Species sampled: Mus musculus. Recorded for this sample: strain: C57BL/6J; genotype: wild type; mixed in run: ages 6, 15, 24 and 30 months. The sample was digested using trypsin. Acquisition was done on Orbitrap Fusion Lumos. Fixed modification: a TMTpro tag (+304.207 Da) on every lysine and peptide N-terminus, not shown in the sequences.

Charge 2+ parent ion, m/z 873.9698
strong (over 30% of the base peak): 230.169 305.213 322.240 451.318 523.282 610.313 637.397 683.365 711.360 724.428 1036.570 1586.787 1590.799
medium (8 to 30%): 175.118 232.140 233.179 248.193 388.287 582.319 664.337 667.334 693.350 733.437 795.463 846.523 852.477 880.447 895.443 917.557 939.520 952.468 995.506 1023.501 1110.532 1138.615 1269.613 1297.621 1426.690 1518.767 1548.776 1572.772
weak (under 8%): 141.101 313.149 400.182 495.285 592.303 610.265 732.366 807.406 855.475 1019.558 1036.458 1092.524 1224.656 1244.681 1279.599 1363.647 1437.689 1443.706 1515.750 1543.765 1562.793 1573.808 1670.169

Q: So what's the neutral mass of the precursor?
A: Computed: 1745.925 Da. Method: (m/z − 1.00728) × 2.

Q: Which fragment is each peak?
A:
- 451.318: y1 +K
- 637.397: y2 +W
- 724.428: y3 +S
- 795.463: y4 +A
- 939.520: y6 +SG
- 1036.570: y7 +P
- 1224.656: y9 +ST
- 523.282: b1 +W(diox)
- 610.313: b2 +S
- 711.360: b3 +T
- 895.443: b5 +PS
- 952.468: b6 +G
- 1023.501: b7 +A
- 1110.532: b8 +S
- 592.303: b2-H2O
- 693.350: b3-H2O
- 1092.524: b8-H2O
- 495.285: a1
- 582.319: a2
- 683.365: a3
- 995.506: a7
- 313.149: internal-PSGA
- 400.182: internal-PSGAS
- 305.213: whole tag

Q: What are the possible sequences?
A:
1. W(diox)STPSGASWK	90%